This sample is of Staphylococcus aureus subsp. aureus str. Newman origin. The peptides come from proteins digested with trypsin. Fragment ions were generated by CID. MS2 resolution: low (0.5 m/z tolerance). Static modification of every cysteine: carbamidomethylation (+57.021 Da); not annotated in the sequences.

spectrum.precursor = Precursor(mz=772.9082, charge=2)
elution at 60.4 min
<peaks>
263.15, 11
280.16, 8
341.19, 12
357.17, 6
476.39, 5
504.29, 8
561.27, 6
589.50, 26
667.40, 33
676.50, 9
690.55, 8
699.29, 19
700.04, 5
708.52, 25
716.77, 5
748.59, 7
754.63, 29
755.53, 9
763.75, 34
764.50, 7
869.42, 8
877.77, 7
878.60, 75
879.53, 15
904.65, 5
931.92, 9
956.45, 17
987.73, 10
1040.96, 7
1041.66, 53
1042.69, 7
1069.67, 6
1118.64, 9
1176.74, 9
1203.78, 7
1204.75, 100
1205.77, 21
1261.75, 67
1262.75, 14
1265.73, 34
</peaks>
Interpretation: IR[Label:13C(6)15N(4)]PVISSDYYGK[Label:13C(6)15N(2)]E
ID confidence: 0.99
Could also be: none
Theoretical neutral mass: 1543.8001 Da; Precursor error: +1.1 ppm; Share of listed intensity explained: 76%; Bond coverage: 8 of 12; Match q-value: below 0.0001; Source protein: DNA-directed RNA polymerase subunit omega (rpoZ, P66725); Residues: 60-72; Species: Staphylococcus aureus; Measured neutral mass: 1543.802 Da
Explained peaks:
b2-NH3+ 263.15
b2+ 280.16
y3+ 341.19
b4+ 476.39
y4+ 504.29
b5+ 589.50
y5+ 667.40
b6+ 676.50
prec-H2O++ 763.75
y7+ 869.42
b8+ 878.60
b8+ isotope 879.53
y8+ 956.45
b9+ 1041.66
b9+ isotope 1042.69
y9+ 1069.67
a10+ 1176.74
b10+ 1204.75
b10+ isotope 1205.77
b11+ 1261.75
b11+ isotope 1262.75
y11+ 1265.73